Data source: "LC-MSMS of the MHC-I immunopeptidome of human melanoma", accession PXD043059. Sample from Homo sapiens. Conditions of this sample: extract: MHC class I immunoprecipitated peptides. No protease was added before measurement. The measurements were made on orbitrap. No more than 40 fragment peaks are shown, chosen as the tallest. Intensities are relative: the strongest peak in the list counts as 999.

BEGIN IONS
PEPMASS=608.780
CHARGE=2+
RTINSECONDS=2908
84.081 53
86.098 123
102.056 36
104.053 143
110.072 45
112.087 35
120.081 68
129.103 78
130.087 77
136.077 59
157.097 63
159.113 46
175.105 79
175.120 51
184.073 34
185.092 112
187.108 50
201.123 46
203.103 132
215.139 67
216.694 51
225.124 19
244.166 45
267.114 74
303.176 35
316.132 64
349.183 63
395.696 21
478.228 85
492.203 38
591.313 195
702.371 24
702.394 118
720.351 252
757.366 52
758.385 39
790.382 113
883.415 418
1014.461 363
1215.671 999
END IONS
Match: TTMYELESSR 0.99
PTMs: none
Backbone bonds with an ion: 7 of 9
Source protein: Trafficking protein particle complex subunit 12 (TRAPPC12, Q8WVT3)
Precursor neutral mass: 1215.545 Da
Ions assigned:
86.098  L/I immonium
102.056  E immonium
104.053  M immonium
112.087  R-NH3 immonium
136.077  Y immonium
175.105  a2
175.120  y1
185.092  b2-H2O
203.103  b2
316.132  b3-H2O
349.183  y3
478.228  y4
591.313  y5
720.351  y6
883.415  y7
1014.461  y8